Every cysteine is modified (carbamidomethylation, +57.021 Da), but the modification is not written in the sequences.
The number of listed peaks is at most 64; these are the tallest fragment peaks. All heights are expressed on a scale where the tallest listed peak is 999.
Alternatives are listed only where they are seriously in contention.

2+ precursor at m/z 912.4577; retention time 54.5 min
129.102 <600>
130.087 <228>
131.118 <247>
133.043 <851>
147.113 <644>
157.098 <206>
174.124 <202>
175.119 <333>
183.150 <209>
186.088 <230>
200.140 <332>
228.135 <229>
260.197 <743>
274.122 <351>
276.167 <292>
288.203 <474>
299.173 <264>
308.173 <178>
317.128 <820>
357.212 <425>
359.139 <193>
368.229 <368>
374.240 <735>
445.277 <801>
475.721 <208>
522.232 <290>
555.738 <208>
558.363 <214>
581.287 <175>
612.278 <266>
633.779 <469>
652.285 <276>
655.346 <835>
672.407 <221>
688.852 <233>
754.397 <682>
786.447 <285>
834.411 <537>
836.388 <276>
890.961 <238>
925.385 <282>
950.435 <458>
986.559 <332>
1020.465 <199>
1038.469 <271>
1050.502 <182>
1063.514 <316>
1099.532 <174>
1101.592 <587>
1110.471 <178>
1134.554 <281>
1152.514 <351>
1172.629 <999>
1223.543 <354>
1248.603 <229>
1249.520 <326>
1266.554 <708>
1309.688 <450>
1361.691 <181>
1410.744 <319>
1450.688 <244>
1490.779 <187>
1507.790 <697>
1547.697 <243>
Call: [Carbamyl]-LCPTHADSLNNLANIK [high]
Modified residues: carbamylation on the N-terminus
Molecular formula: C76H126N24O26S
Cleavages seen: 15 of 15
Precursor neutral mass: 1822.901 Da
Assignments:
129.102 <600> a(1)
130.087 <228> y(1)-NH3
131.118 <247> ?
133.043 <851> imm(C(cam))
147.113 <644> y(1)
157.098 <206> b(1)
174.124 <202> ?
175.119 <333> ?
183.150 <209> ?
186.088 <230> internal AN
200.140 <332> internal LN-CO
228.135 <229> internal LN
260.197 <743> y(2)
274.122 <351> ?
276.167 <292> ?
288.203 <474> ?
299.173 <264> internal NLA
308.173 <178> ?
317.128 <820> b(2)
357.212 <425> y(3)-NH3
359.139 <193> internal CPT
368.229 <368> ?
374.240 <735> y(3)
445.277 <801> y(4)
475.721 <208> ?
522.232 <290> internal PTHAD
555.738 <208> ?
558.363 <214> y(5)
581.287 <175> ?
612.278 <266> ?
633.779 <469> b(11)++
652.285 <276> b(5)
655.346 <835> y(12)++
672.407 <221> y(6)
688.852 <233> ?
754.397 <682> y(14)++
786.447 <285> y(7)
834.411 <537> y(15)++
836.388 <276> ?
890.961 <238> ?
925.385 <282> b(8)
950.435 <458> ?
986.559 <332> y(9)
1020.465 <199> b(9)-H2O
1038.469 <271> b(9)
1050.502 <182> ?
1063.514 <316> ?
1099.532 <174> ?
1101.592 <587> y(10)
1110.471 <178> ?
1134.554 <281> ?
1152.514 <351> b(10)
1172.629 <999> y(11)
1223.543 <354> ?
1248.603 <229> ?
1249.520 <326> b(11)-NH3
1266.554 <708> b(11)
1309.688 <450> y(12)
1361.691 <181> ?
1410.744 <319> y(13)
1450.688 <244> b(13)
1490.779 <187> ?
1507.790 <697> y(14)
1547.697 <243> b(14)-NH3

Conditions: In terms of species, the sample is from Homo sapiens. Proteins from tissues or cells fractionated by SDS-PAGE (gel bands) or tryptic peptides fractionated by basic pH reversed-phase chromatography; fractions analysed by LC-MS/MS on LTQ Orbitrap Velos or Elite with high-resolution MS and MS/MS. The sample: clinical group: histologically normal; time: adult; material: CD4+ T cells; extract: basic reversed-phase peptide fractionation; method: basic reversed-phase fractionation, LTQ Orbitrap Elite; fraction: 24. The digest was prepared with trypsin. Precursor fragmentation: HCD.